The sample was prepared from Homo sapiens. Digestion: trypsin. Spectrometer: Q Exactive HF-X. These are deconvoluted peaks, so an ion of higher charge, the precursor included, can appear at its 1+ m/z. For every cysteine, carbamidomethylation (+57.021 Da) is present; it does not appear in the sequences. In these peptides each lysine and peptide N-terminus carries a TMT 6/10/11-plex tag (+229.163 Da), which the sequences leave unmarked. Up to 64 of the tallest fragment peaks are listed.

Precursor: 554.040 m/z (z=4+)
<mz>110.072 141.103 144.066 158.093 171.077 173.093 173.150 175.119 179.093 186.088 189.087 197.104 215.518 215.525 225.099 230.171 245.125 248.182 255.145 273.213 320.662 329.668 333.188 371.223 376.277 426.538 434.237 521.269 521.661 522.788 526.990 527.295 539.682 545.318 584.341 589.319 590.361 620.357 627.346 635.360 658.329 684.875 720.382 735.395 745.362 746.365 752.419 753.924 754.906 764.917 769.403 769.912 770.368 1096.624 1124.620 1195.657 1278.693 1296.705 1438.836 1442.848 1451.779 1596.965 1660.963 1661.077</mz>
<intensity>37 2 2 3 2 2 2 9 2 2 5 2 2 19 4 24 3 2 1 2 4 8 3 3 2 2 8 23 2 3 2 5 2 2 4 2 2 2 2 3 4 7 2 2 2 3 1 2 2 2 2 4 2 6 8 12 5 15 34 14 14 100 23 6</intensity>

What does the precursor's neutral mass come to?
By the relation M = (m/z − 1.00728) × 4, M is 2212.131 Da.

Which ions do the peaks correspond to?
110.07 imm. H | 158.09 y1-NH3 | 175.12 y1 | 230.17 tag ion | 245.13 y2-NH3 | 320.66 y6-H2O++ | 329.67 y6++ | 333.19 y3 | 371.22 b4++ | 434.24 y4 | 521.27 y5 | 527.30 b7++ | 658.33 y6 | 745.36 y7 | 769.40 b13-H2O++ | 1096.62 a8 | 1124.62 b8 | 1195.66 b9 | 1278.69 b10-H2O | 1296.71 b10

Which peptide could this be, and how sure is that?
- HAFRPTNAATATSHSTASR, 99%